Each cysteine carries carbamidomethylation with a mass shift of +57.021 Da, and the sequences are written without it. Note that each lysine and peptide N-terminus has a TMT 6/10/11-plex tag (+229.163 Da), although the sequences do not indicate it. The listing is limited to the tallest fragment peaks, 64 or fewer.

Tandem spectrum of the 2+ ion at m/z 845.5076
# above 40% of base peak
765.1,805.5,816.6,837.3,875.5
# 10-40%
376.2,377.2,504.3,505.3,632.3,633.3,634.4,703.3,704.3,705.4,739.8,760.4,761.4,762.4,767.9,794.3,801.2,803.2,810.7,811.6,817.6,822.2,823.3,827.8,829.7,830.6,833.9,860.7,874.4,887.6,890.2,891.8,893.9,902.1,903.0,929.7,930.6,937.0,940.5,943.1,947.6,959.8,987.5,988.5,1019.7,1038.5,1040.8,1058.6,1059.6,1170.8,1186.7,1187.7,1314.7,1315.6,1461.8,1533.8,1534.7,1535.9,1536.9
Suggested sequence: FQQQILAQQK [firm]
PTMs: only the fixed ones
Chemical formula: C71[13C]8H130N18[15N]2O20
Calculated monoisotopic mass: 1688.9979 Da
Cleavages seen: 9 of 9
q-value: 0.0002
Protein match: Serine/threonine-protein kinase TAO3 (TAOK3, Q9H2K8)
Location: 533-542
Neutral mass: 1689.001 Da
Order not fixed by the main ion series: none
Labelled peaks: {"816.6": "y5", "703.3": "y4", "761.4": "b4", "1058.6": "b7", "1186.7": "b8", "633.3": "b3", "817.6": "y5 iso1", "376.2": "y1", "1314.7": "b9", "874.4": "b5", "505.3": "b2", "632.3": "y3", "1059.6": "b7 iso1", "377.2": "b1", "504.3": "y2", "987.5": "b6", "929.7": "y6", "704.3": "y4 iso1", "1187.7": "b8 iso1"}

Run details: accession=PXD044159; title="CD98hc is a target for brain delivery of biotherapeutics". Species: Homo sapiens. The digesting enzyme was trypsin. Acquired on Orbitrap Fusion with CID. Fragment m/z values are accurate only to about 0.5.